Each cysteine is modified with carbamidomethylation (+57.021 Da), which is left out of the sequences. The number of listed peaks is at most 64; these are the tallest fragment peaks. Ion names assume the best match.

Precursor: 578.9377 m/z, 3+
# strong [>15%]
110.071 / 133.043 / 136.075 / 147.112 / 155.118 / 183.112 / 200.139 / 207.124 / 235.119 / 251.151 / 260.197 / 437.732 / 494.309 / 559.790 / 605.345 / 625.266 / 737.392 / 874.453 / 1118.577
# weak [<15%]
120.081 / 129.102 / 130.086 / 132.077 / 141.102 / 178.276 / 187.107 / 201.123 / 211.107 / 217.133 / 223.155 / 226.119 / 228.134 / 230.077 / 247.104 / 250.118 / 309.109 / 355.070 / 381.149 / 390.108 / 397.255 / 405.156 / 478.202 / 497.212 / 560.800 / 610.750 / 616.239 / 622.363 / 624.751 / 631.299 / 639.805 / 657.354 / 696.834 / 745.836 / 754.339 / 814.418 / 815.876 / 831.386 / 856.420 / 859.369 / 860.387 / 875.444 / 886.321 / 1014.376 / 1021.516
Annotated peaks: 147.112 -> y1, 260.197 -> y2, 397.255 -> y3, 494.309 -> y4, 622.363 -> y5, 737.392 -> y6, 874.453 -> y7, 437.732 -> y7^2, 1021.516 -> y8, 1118.577 -> y9, 559.790 -> y9^2, 639.805 -> y10^2, 696.834 -> y11^2, 754.339 -> y12^2, 228.134 -> b2, 129.102 -> y1-H2O, 130.086 -> y1-NH3, 605.345 -> y5-NH3, 631.299 -> y10-NH3^2, 211.107 -> b2-NH3, 200.139 -> a2, 207.124 -> int. PH-CO, 223.155 -> int. HL-CO, 226.119 -> int. QP, 230.077 -> int. DN, 235.119 -> int. PH, 251.151 -> int. HL, 381.149 -> int. HDQ, 390.108 -> int. DNC, 405.156 -> int. CPF, 478.202 -> int. HDQP, 497.212 -> int. PFHD, 110.071 -> imm H, 120.081 -> imm F, 133.043 -> imm C(cam)
Best match: NLDNCPFHDQPHLK - 99%
PTMs: only the fixed ones; Precursor mass error: -1.8 ppm; Bonds covered: 12 of 13; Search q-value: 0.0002; Neutral mass: 1733.791 Da; Specificity: one end was not made by the enzyme

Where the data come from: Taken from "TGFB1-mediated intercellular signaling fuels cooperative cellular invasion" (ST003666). The material is from Homo sapiens. Proteins were proteolysed with trypsin. The peptide ions were fragmented by HCD; the mass spectrometer was Thermo Orbitrap Fusion Lumos Tribrid.